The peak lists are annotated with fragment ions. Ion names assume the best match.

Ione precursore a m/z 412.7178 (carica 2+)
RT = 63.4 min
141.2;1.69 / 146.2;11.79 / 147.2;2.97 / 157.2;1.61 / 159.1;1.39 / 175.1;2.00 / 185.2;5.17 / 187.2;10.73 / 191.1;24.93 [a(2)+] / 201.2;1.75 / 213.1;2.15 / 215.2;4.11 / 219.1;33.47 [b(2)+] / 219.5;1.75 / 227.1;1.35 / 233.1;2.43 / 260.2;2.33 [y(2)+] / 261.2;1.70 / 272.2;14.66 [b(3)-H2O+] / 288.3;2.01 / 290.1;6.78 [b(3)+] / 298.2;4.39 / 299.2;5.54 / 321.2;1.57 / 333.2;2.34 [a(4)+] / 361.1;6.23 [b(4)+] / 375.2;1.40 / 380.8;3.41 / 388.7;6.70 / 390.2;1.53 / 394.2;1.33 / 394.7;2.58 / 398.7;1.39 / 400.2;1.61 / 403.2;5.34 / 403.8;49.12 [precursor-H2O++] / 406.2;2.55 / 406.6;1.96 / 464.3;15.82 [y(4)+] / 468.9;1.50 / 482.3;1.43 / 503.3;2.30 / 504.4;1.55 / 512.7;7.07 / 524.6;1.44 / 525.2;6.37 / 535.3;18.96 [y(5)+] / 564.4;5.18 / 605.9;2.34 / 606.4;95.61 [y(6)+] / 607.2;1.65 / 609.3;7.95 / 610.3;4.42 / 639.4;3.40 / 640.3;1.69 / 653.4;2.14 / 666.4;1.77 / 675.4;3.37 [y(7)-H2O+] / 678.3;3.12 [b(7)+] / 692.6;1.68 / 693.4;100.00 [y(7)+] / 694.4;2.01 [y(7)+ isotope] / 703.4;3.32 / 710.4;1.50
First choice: MSAAGFLK (prob. 0.99)
Elemental formula: C37H61N9O10S
Mass error: -6.3 ppm
Matched intensity: 71%
Bond coverage: 6 of 7
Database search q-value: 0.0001
Source protein: Rab GDP dissociation inhibitor (AB1Y20_003888, A0AB34J913)
Residues whose order the peaks leave open: G5-F6

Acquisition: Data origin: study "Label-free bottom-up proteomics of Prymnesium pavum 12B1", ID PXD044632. Material from Prymnesium parvum was analysed. Sample details: strain: 12B1; material: lyophilized cell pellet; extract: tryptic peptides (urea/SDS lysate). The proteins were cleaved with trypsin. MS/MS on Orbitrap Fusion, fragmentation by CID. Fragment m/z values are accurate only to about 0.5.